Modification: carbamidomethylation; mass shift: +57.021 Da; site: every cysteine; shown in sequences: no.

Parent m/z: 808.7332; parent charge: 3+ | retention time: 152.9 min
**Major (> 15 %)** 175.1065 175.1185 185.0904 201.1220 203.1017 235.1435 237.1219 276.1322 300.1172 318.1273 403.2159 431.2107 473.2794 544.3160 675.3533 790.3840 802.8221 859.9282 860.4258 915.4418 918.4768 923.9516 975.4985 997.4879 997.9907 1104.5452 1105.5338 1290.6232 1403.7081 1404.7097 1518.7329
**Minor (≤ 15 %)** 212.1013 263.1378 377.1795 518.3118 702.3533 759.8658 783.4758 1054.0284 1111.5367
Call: TTDIFQTVDLWEGKDMAAVQR 0.99
Mods: none | Calculated monoisotopic mass: 2423.1791 Da | Error: -0.6 ppm | Matched intensity: 89% | Backbone bonds with an ion: 16 of 20 | Residues whose order the peaks leave open: T7-V8, A18-Q20
Identified fragments: 175.1065: a2; 175.1185: y1; 185.0904: b2-H2O; 201.1220: internal-TV; 203.1017: b2; 276.1322: internal-FQ; 300.1172: b3-H2O; 318.1273: b3; 377.1795: internal-FQT; 403.2159: a4; 431.2107: b4; 473.2794: y4; 544.3160: y5; 675.3533: y6; 702.3533: y12(2+); 759.8658: y13(2+); 790.3840: y7; 859.9282: y15(2+); 860.4258: y15(2+) M+1; 915.4418: y16-NH3(2+); 918.4768: y8; 923.9516: y16(2+); 975.4985: y9; 997.4879: y17(2+); 997.9907: y17(2+) M+1; 1054.0284: y18(2+); 1104.5452: y10; 1111.5367: y19(2+); 1290.6232: y11; 1403.7081: y12; 1404.7097: y12 M+1; 1518.7329: y13

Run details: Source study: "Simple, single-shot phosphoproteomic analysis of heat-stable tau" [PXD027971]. Species in the dataset: Macaca mulatta and Rattus norvegicus. Sample details: material: dorsolateral prefrontal cortex; time: 7 years of age; age group: young; extract: heat-stable fraction, total lysate (unenriched). enzyme=trypsin. Run on Q Exactive.